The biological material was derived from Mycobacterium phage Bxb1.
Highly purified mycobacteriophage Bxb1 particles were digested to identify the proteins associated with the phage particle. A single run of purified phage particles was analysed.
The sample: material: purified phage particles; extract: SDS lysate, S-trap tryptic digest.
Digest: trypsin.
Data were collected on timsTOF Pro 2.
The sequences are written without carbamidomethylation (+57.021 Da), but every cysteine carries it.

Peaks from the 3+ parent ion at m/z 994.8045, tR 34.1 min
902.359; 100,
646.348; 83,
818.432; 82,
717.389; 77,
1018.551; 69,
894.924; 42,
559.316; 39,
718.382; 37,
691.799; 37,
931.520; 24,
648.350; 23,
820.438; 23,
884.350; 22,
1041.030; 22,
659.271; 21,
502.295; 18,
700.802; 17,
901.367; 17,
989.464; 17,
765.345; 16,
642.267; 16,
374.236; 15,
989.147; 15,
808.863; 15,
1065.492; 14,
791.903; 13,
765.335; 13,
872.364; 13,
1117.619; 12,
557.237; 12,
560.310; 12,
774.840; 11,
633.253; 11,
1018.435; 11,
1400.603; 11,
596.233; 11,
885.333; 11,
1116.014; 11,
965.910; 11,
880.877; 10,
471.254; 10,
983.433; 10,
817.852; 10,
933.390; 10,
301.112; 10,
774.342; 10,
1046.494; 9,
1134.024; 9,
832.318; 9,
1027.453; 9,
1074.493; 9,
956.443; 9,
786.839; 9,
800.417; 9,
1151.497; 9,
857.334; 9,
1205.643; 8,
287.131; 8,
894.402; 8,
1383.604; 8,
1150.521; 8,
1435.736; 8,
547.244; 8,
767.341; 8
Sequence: AAGSSNGNN(+0.98)GAPGGSTVFSSGSVSLTASGGAAGVK, probability 0.75; or AAGSSN(+0.98)GNNGAPGGSTVFSSGSVSLTASGGAAGVK, probability 0.10
Same sequence; the site is what is uncertain.
Protein's organism: Mycobacterium phage | Precursor neutral mass: 2981.392 Da
Peaks accounted for (best match): {"y4": 374.236, "y6": 502.295, "y7": 559.316, "y8": 646.348, "y9": 717.389, "y10": 818.432, "y11": 931.520, "y12": 1018.551, "y13": 1117.619, "y17": 1435.736, "y17²⁺": 718.382, "y18²⁺": 791.903, "y24²⁺": 1041.030, "b4": 287.131, "b8": 659.271, "b11": 902.359, "b17": 1400.603, "y10-H2O": 800.417, "b11-H2O": 884.350, "b11-NH3": 885.333}